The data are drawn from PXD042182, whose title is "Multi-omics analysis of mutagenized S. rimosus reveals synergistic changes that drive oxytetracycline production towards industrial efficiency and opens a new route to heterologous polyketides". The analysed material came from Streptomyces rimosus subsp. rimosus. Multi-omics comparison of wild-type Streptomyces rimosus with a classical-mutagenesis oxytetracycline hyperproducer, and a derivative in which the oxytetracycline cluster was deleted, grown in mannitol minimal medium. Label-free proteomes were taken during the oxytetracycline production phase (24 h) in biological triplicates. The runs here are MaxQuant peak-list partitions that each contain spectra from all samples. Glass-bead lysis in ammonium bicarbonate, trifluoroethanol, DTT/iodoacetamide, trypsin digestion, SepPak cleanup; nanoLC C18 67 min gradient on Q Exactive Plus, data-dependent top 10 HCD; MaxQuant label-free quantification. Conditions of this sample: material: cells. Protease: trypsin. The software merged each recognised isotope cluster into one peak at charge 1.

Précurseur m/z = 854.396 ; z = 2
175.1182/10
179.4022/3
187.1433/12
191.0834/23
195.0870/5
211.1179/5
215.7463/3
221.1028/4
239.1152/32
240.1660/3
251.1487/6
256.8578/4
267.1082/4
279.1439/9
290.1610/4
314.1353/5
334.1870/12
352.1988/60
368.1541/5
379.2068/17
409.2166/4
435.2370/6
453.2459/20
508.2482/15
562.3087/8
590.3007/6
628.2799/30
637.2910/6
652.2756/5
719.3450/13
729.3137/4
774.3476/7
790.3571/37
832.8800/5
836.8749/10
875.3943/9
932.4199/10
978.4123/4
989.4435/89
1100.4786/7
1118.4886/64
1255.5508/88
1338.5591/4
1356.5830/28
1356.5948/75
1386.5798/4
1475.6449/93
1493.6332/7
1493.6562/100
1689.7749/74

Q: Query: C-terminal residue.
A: Arginine [R].

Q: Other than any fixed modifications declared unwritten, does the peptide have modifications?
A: None.

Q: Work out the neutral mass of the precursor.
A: The expression (m/z − 1.00728) × 2 evaluates to 1706.777 Da.

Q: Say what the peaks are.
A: y1 +R 175.1182, y3 +GF 379.2068, y4 +E 508.2482, y5 +E 637.2910, y6 +H 774.3476, y7 +T 875.3943, y8 +G 932.4199, y9 +G 989.4435, y10 +E 1118.4886, y11 +H 1255.5508, y11 2+ 628.2799, y12 +T 1356.5948, y13 +H 1493.6562, b3 +TIH 352.1988, b4 +T 453.2459, b5 +H 590.3007, b6 +E 719.3450, b13 1386.5798, y10-H2O 1100.4786, y12-H2O 1338.5591, y13-H2O 1475.6449, b3-H2O 334.1870, b4-H2O 435.2370, a2 187.1433, a5 562.3087, internal HT-CO 211.1179, internal HT-H2O 221.1028, internal HT 239.1152, internal IH 251.1487, internal HE 267.1082, internal THE 368.1541

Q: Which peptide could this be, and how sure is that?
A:
1) TIHTHEGGTHEEGFR, almost certain

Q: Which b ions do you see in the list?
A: b3, b4, b5, b6 and b13.

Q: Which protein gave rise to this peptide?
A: DNA gyrase subunit B (gyrBR1, A0ABY3YTD2), residues 329 to 343 (shared; other genes: 1).

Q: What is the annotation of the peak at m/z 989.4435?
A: The signal at m/z 989.4435 is annotated y9: the last 9 residues (GGTHEEGFR), charge 1+.

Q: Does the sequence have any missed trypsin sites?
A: Zero.